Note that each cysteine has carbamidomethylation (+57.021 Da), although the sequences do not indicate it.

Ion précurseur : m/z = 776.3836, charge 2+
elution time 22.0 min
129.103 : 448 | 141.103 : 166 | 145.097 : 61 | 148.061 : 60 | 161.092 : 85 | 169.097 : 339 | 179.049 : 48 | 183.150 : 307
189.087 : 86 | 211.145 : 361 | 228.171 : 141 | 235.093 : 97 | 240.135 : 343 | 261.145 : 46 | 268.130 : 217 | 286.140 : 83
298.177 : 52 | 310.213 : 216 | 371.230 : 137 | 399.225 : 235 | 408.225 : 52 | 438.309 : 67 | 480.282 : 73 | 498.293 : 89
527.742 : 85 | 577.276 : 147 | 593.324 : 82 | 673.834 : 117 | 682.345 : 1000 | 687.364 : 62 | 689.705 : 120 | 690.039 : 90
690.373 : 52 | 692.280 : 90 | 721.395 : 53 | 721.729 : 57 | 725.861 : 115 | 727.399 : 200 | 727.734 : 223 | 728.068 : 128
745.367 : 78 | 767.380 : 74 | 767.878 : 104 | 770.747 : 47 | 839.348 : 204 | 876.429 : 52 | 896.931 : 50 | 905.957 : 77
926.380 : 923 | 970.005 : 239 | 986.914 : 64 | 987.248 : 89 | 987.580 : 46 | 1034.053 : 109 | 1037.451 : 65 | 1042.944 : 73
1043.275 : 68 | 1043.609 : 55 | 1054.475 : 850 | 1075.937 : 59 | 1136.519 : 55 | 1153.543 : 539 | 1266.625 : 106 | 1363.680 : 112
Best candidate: TSPIVKSFNRNEC (near certain, 99%)
Modified residues: only the fixed ones; Mass error: +1.0 ppm; Bonds covered: 9 of 12; Neutral mass: 1550.753 Da; Specificity: one end was not made by the enzyme
Ions assigned:
682.345  y11++
926.380  y7+
1054.475  y8+
1153.543  y9+
211.145  int. PI
183.150  int. PI-CO
399.225  b4+
268.130  b3-H2O+
310.213  int. PIV
839.348  y6+
577.276  y9++
228.171  int. VK
371.230  a4+
673.834  y11-NH3++
725.861  y12++
1363.680  y11+
1266.625  y10+
767.878  precursor-NH3++
692.280  y5+
498.293  b5+
189.087  b2+
527.742  y8++
161.092  a2+
286.140  b3+
767.380  precursor-H2O++
480.282  b5-H2O+
438.309  int. PIVK
1037.451  y8-NH3+
687.364  b12++
1136.519  y9-NH3+
298.177  int. SPI
179.049  y1+

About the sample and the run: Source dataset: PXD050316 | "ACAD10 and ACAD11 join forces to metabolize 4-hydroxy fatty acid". The sample material stems from Homo sapiens. The sample: material: cell lysate affinity pull-down; extract: anti-HA pull-down. Proteins were cut into peptides with Glu-C. Acquired on Orbitrap Fusion Lumos with HCD.